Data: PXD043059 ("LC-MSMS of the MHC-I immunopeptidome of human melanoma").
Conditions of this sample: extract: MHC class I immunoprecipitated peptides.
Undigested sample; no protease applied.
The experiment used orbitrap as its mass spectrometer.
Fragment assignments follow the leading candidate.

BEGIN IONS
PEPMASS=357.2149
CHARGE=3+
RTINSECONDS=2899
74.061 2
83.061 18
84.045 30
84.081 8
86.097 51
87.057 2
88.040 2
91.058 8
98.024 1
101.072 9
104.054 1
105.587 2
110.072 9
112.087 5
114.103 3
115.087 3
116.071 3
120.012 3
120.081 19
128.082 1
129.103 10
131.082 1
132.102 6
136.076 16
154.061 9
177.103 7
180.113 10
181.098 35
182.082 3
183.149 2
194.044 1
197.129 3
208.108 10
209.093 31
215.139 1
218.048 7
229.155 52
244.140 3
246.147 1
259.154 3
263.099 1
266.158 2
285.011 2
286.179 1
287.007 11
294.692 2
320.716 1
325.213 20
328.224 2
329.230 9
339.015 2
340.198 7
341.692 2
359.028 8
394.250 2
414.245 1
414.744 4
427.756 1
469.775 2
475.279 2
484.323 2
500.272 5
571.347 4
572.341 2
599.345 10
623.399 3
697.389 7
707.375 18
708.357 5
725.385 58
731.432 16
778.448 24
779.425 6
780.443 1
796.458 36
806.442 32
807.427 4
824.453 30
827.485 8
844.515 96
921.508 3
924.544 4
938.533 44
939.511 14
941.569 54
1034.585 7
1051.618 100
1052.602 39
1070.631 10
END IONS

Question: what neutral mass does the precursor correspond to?
1068.623 Da, i.e. (m/z − 1.00728) × 3.

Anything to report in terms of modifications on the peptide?
No, nothing to report.

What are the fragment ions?
y1: 132.102
y2: 229.155
y3: 328.224
y4: 484.323
y5++: 320.716
y6++: 394.250
y7: 844.515
y8: 941.569
b8: 938.533
b8++: 469.775
y5-NH3: 623.399
y7-NH3: 827.485
y7-NH3++: 414.245
y8-NH3: 924.544
b2-H2O: 208.108
b2-NH3: 209.093
b6-NH3: 725.385
b7-NH3: 824.453
b8-NH3: 921.508
a1: 101.072
int(VP): 197.129
imm Q-NH3: 84.045
imm L/I: 86.097
imm R-NH3: 112.087
imm F: 120.081

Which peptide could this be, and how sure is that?
QPGFRRVPL
Match probability: 99%
Alternatives: none found

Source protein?
Adenine nucleotide translocase lysine N-methyltransferase (ANTKMT, Q9BQD7), residues 43 to 51.

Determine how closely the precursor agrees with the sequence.
Error +3.4 ppm vs. calculated m/z 357.2137.

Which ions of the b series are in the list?
b8.